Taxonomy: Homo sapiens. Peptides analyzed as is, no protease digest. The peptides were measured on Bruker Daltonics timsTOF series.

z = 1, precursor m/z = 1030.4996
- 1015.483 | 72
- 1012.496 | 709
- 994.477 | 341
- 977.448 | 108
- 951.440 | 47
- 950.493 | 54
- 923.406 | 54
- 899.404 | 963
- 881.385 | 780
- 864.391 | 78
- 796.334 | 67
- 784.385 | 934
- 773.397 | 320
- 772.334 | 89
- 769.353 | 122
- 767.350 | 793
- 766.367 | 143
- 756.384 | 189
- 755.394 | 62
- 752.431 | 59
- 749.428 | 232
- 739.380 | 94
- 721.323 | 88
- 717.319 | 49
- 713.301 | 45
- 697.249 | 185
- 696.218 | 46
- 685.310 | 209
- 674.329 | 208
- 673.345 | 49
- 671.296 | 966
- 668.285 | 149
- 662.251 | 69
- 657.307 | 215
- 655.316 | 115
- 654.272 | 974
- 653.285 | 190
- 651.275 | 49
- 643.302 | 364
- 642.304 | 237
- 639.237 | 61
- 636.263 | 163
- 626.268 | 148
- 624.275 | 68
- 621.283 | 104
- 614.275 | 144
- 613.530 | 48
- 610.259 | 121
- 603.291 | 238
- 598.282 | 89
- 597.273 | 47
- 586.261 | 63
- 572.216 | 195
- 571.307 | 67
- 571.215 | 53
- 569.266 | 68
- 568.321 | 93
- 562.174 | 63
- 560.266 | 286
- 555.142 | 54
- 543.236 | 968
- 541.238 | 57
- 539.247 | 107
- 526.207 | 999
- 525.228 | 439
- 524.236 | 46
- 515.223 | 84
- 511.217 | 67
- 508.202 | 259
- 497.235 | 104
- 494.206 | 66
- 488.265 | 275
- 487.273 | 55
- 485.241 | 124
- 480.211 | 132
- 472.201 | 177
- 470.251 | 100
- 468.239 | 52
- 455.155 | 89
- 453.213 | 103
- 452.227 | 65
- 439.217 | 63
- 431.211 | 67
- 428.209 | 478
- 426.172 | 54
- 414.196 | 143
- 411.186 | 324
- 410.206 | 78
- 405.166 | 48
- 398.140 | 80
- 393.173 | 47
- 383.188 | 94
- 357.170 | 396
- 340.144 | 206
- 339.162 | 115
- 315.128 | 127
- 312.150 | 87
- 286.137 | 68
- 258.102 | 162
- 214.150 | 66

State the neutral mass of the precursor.
1029.492 Da, from (m/z − 1.00728) × 1.

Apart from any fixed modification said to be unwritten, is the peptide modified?
No, none to report.

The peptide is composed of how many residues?
A total of 9 residues.

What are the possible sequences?
QEVADQLDL
P(correct): 0.99

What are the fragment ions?
526.207 is b5-NH3 | 654.272 is b6-NH3 | 543.236 is b5 | 671.296 is b6 | 899.404 is b8 | 784.385 is b7 | 767.350 is b7-NH3 | 881.385 is b8-H2O | 1012.496 is precursor-H2O | 428.209 is b4 | 525.228 is b5-H2O | 357.170 is b3 | 643.302 is a6 | 411.186 is b4-NH3 | 773.397 is y7 | 488.265 is y4 | 603.291 is y5 | 657.307 is y6-NH3 | 674.329 is y6 | 653.285 is b6-H2O | 756.384 is a7 | 472.201 is DQLD internal | 258.102 is b2 | 766.367 is b7-H2O | 414.196 is VADQ internal | 315.128 is ADQ internal | 470.251 is y4-H2O | 410.206 is b4-H2O | 286.137 is VAD internal | 586.261 is y5-NH3 | 755.394 is y7-H2O

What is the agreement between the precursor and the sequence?
Calculated m/z: 1030.5051; error: -5.4 ppm.

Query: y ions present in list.
y4, y5, y6 and y7.

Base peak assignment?
m/z 526.207 is b5-NH3: the first 5 residues (QEVAD), charge 1+ after loss of ammonia.